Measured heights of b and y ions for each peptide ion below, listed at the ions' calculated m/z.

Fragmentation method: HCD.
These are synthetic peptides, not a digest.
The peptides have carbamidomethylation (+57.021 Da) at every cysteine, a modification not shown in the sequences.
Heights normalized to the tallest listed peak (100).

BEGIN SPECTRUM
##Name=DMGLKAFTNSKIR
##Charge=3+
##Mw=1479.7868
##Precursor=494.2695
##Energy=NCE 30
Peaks
Ion at 617.867, int. 100 <y11++>
Ion at 532.814, int. 48 <y9++>
Ion at 503.330, int. 25 <y4>
Ion at 304.096, int. 23 <b3>
Ion at 617.373, int. 22 <y5>
Ion at 247.075, int. 19 <b2>
Ion at 468.767, int. 17 <y8++>
Ion at 936.526, int. 16 <y8>
Ion at 288.203, int. 12 <y2>
Ion at 416.298, int. 12 <y3>
Ion at 718.421, int. 12 <y6>
Ion at 865.489, int. 12 <y7>
Ion at 175.119, int. 11 <y1>
Ion at 589.356, int. 9 <y10++>
Ion at 252.169, int. 8 <y4++>
Ion at 359.714, int. 8 <y6++>
Ion at 309.190, int. 6 <y5++>
Ion at 433.248, int. 6 <y7++>
Ion at 616.312, int. 6 <b6>
Ion at 763.381, int. 6 <b7>
Ion at 417.180, int. 3 <b4>
Ion at 683.387, int. 3 <y12++>
Ion at 864.428, int. 3 <b8>
Ion at 545.275, int. 2 <b5>
END SPECTRUM

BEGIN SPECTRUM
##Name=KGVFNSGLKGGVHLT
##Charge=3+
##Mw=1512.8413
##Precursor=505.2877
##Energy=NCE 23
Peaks
Ion at 641.357, int. 100 <b13++>
Ion at 693.380, int. 55 <y14++>
Ion at 233.150, int. 20 <y2>
Ion at 466.272, int. 16 <b9++>
Ion at 572.827, int. 12 <b12++>
Ion at 583.320, int. 12 <y6>
Ion at 633.336, int. 9 <b6>
Ion at 615.336, int. 8 <y12++>
Ion at 803.441, int. 8 <b8>
Ion at 664.870, int. 7 <y13++>
Ion at 120.066, int. 4 <y1>
Ion at 370.208, int. 4 <y3>
Ion at 356.211, int. 3 <y7++>
Ion at 690.357, int. 3 <b7>
Ion at 697.899, int. 3 <b14++>
Ion at 186.124, int. 2 <b2>
Ion at 285.192, int. 2 <b3>
Ion at 494.782, int. 2 <b10++>
Ion at 541.801, int. 2 <y11++>
Ion at 711.415, int. 2 <y7>
END SPECTRUM

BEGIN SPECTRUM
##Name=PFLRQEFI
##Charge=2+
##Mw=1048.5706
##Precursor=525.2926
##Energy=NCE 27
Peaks
Ion at 771.415, int. 100 <b6>
Ion at 805.457, int. 98 <y6>
Ion at 952.525, int. 95 <y7>
Ion at 386.211, int. 78 <b6++>
Ion at 459.745, int. 67 <b7++>
Ion at 132.102, int. 61 <y1>
Ion at 918.483, int. 58 <b7>
Ion at 279.170, int. 31 <y2>
Ion at 245.128, int. 25 <b2>
Ion at 692.373, int. 15 <y5>
Ion at 642.372, int. 14 <b5>
Ion at 321.690, int. 12 <b5++>
END SPECTRUM

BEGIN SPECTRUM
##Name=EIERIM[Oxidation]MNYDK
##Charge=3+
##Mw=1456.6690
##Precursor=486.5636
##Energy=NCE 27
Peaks
Ion at 608.278, int. 100 <y9++>
Ion at 543.757, int. 73 <y8++>
Ion at 670.286, int. 50 <y5>
Ion at 539.246, int. 28 <y4>
Ion at 425.203, int. 18 <y3>
Ion at 817.322, int. 15 <y6>
Ion at 147.113, int. 14 <y1>
Ion at 262.140, int. 14 <y2>
Ion at 664.820, int. 7 <y10++>
Ion at 465.707, int. 6 <y7++>
Ion at 930.406, int. 5 <y7>
Ion at 409.165, int. 4 <y6++>
Ion at 335.647, int. 2 <y5++>
Ion at 243.134, int. 1 <b2>
END SPECTRUM

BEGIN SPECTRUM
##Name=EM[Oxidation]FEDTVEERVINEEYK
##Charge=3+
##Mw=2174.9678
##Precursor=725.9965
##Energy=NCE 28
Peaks
Ion at 950.452, int. 100 <y15++>
Ion at 812.397, int. 69 <y13++>
Ion at 876.918, int. 50 <y14++>
Ion at 754.883, int. 33 <y12++>
Ion at 654.825, int. 18 <y10++>
Ion at 310.176, int. 16 <y2>
Ion at 704.359, int. 15 <y11++>
Ion at 277.085, int. 13 <b2>
Ion at 590.304, int. 8 <y9++>
Ion at 147.113, int. 6 <y1>
Ion at 682.304, int. 6 <y5>
Ion at 525.783, int. 3 <y8++>
Ion at 424.154, int. 2 <b3>
Ion at 439.219, int. 2 <y3>
Ion at 795.388, int. 2 <y6>
END SPECTRUM

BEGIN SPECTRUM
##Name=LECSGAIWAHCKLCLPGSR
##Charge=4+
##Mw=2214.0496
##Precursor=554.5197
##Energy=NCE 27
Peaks
Ion at 658.315, int. 100 <y17+++>
Ion at 243.134, int. 35 <b2>
Ion at 742.866, int. 32 <y12++>
Ion at 604.971, int. 29 <y16+++>
Ion at 863.437, int. 28 <y15++>
Ion at 416.225, int. 26 <y4>
Ion at 701.329, int. 20 <y18+++>
Ion at 906.953, int. 20 <y16++>
Ion at 545.778, int. 18 <y9++>
Ion at 575.961, int. 17 <y15+++>
Ion at 649.826, int. 17 <y11++>
Ion at 614.308, int. 15 <y10++>
Ion at 799.408, int. 15 <y13++>
Ion at 689.340, int. 10 <y6>
Ion at 533.275, int. 6 <y13+++>
Ion at 403.165, int. 5 <b3>
Ion at 495.580, int. 5 <y12+++>
Ion at 529.309, int. 5 <y5>
Ion at 834.927, int. 5 <y14++>
Ion at 802.424, int. 4 <y7>
Ion at 175.119, int. 3 <y1>
Ion at 208.616, int. 3 <y4++>
Ion at 562.923, int. 3 <b14+++>
Ion at 930.519, int. 3 <y8>
END SPECTRUM

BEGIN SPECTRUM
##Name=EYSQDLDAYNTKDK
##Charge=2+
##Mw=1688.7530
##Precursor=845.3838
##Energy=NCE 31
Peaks
Ion at 954.453, int. 100 <y8>
Ion at 839.426, int. 88 <y7>
Ion at 1182.564, int. 84 <y10>
Ion at 699.331, int. 59 <y12++>
Ion at 1067.537, int. 56 <y9>
Ion at 605.325, int. 53 <y5>
Ion at 768.389, int. 45 <y6>
Ion at 262.140, int. 41 <y2>
Ion at 1397.654, int. 40 <y12>
Ion at 293.113, int. 37 <b2>
Ion at 491.282, int. 33 <y4>
Ion at 390.235, int. 25 <y3>
Ion at 655.815, int. 16 <y11++>
Ion at 147.113, int. 15 <y1>
Ion at 780.862, int. 15 <y13++>
Ion at 1310.622, int. 15 <y11>
Ion at 623.231, int. 10 <b5>
Ion at 380.145, int. 5 <b3>
Ion at 591.786, int. 5 <y10++>
Ion at 508.204, int. 4 <b4>
END SPECTRUM

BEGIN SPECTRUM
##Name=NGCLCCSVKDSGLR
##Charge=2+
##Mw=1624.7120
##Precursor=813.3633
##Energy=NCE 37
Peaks
Ion at 432.257, int. 100 <y4>
Ion at 332.102, int. 70 <b3>
Ion at 1181.540, int. 65 <y10>
Ion at 1021.510, int. 47 <y9>
Ion at 861.479, int. 41 <y8>
Ion at 547.283, int. 35 <y5>
Ion at 675.378, int. 35 <y6>
Ion at 1294.624, int. 26 <y11>
Ion at 175.119, int. 24 <y1>
Ion at 172.072, int. 18 <b2>
Ion at 774.447, int. 18 <y7>
Ion at 591.274, int. 14 <y10++>
Ion at 345.224, int. 8 <y3>
Ion at 511.258, int. 8 <y9++>
Ion at 445.186, int. 5 <b4>
Ion at 647.816, int. 5 <y11++>
Ion at 756.342, int. 5 <y13++>
Ion at 727.831, int. 3 <y12++>
Ion at 1454.655, int. 3 <y12>
END SPECTRUM

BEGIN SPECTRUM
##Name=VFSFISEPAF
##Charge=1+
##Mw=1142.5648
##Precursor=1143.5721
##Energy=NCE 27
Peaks
Ion at 334.176, int. 100 <y3>
Ion at 481.245, int. 23 <b4>
Ion at 594.329, int. 22 <b5>
Ion at 663.335, int. 22 <y6>
Ion at 810.403, int. 17 <y7>
Ion at 550.251, int. 13 <y5>
Ion at 237.123, int. 12 <y2>
Ion at 247.144, int. 12 <b2>
Ion at 681.361, int. 6 <b6>
Ion at 166.086, int. 2 <y1>
Ion at 978.493, int. 2 <b9>
Ion at 907.456, int. 1 <b8>
END SPECTRUM

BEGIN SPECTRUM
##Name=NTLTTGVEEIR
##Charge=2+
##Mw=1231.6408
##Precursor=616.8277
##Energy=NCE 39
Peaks
Ion at 904.473, int. 100 <y8>
Ion at 803.426, int. 65 <y7>
Ion at 702.378, int. 55 <y6>
Ion at 216.098, int. 51 <b2>
Ion at 288.203, int. 49 <y2>
Ion at 1017.557, int. 45 <y9>
Ion at 175.119, int. 32 <y1>
Ion at 546.288, int. 19 <y4>
Ion at 417.246, int. 18 <y3>
Ion at 645.357, int. 12 <y5>
Ion at 329.182, int. 10 <b3>
Ion at 430.230, int. 2 <b4>
END SPECTRUM